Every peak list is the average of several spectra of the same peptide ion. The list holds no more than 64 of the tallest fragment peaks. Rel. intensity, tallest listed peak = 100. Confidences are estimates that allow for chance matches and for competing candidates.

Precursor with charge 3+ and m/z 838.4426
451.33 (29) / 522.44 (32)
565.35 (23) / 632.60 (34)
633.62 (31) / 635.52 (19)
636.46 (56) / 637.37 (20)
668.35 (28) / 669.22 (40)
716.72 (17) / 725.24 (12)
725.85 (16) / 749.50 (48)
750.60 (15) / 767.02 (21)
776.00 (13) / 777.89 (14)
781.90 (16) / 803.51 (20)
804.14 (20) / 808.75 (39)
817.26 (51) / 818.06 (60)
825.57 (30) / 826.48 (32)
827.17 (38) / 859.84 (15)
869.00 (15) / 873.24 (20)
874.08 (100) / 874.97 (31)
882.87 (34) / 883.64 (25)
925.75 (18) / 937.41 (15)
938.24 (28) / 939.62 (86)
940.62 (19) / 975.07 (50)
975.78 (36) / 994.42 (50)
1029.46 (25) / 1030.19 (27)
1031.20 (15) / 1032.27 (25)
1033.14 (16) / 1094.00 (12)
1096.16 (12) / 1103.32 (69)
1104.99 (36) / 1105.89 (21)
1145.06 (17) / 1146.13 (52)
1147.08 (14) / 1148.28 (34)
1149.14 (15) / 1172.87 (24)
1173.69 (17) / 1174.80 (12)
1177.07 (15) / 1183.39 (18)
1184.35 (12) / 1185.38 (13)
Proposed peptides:
1) [iTRAQ8plex]-YETEPSHDWTTLIANK[iTRAQ8plex] (very strong, 99%)
Modifications: an iTRAQ 8-plex tag on the N-terminus and an iTRAQ 8-plex tag on K16; Elemental formula: C99[13C]14H173N27[15N]2O35; Calculated mass: 2512.3059 Da; Intensity explained: 27%; Cleavages seen: 8 of 15; Order not shown by the fragments: Y1-D8
Fragment annotation:
451.33	y1 +K[iTRAQ8plex]
565.35	y2 +N
636.46	y3 +A
749.50	y4 +I
632.60	b8++
725.24	b9++ +W
776.00	b10++ +T
826.48	b11++ +T
882.87	b12++ +L
939.62	b13++ +I
975.07	b14++ +A
1032.27	b15++ +N
767.02	b10-H2O++
637.37	y3 isotope
750.60	y4 isotope

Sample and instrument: The biological source of the sample is Arabidopsis thaliana. Method used for fragmentation: CID. The fragment scans are low resolution (about ±0.5 m/z).